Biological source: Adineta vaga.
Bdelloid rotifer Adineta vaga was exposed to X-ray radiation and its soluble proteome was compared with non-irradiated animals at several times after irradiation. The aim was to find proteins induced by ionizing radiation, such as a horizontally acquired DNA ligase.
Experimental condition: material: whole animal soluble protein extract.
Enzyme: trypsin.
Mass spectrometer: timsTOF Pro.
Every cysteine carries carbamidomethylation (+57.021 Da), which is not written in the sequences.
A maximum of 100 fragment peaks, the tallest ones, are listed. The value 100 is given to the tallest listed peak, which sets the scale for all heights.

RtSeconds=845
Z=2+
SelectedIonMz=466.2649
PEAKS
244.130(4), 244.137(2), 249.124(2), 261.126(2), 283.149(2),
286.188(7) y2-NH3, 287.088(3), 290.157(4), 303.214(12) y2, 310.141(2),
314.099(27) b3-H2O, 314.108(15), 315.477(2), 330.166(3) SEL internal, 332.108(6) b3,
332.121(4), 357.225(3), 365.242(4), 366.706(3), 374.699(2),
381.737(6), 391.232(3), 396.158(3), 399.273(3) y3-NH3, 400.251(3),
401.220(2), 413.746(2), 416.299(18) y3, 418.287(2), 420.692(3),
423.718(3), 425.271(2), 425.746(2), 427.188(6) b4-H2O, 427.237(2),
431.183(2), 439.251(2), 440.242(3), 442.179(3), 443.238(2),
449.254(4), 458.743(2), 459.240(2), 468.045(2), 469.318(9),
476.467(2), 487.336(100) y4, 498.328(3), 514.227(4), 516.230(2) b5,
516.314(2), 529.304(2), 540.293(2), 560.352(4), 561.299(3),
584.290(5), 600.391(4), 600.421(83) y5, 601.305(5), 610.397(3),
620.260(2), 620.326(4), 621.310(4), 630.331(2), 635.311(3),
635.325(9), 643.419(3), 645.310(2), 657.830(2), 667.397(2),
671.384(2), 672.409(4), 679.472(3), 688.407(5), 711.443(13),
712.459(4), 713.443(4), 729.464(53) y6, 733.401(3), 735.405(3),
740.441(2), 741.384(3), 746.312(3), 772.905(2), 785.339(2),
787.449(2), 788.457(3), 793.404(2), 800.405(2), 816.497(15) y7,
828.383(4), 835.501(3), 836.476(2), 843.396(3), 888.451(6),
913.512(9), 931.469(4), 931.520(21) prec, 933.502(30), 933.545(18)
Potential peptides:
#1 DSELALKR - 0.99
Modified residues: none
Chemical formula: C39H70N12O14
Error: +1.9 ppm
Measured neutral mass: 930.515 Da
Order not shown by the fragments: K7-R8